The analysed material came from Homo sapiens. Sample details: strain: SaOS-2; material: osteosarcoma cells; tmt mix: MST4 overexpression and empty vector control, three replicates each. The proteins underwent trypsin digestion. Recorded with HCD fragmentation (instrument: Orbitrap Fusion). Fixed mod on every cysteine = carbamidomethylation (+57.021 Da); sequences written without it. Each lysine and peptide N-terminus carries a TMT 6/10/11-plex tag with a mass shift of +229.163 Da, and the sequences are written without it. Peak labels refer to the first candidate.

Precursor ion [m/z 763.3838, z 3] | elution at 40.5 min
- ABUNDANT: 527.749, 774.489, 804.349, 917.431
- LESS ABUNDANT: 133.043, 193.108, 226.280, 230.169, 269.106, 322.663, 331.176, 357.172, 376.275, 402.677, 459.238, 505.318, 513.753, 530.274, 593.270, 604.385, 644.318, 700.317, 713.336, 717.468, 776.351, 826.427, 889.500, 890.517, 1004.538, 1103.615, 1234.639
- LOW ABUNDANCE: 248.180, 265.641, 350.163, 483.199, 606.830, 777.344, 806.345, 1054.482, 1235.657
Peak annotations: y1 +K at 376.275, y2 +E at 505.318, y3 +V at 604.385, y4 +I at 717.468, y5 +G at 774.489, y7 +DN(deam) at 1004.538, y8 +V at 1103.615, y9 +M at 1234.639, b2 +ND at 459.238, b3 +A at 530.274, b4 +N at 644.318, b5 +C at 804.349, b6 +I at 917.431, b7 +H at 1054.482, b7^2 at 527.749, b8^2 +M at 593.270, b10^2 +VD at 700.317, a5 at 776.351, int. HM at 269.106, int. HMVD at 483.199, imm. C(cam) at 133.043, whole tag at 230.169
Rank 1: NDANCIHMVDN(deam)GIVEK [99%]
Chemical formula: C90[13C]8H160N24[15N]2O32S2
From protein: Rap1 GTPase-GDP dissociation stimulator 1 (RAP1GDS1, P52306)
Location: 346-361
Measured neutral mass: 2287.130 Da
Residues whose order the peaks leave open: N1-D2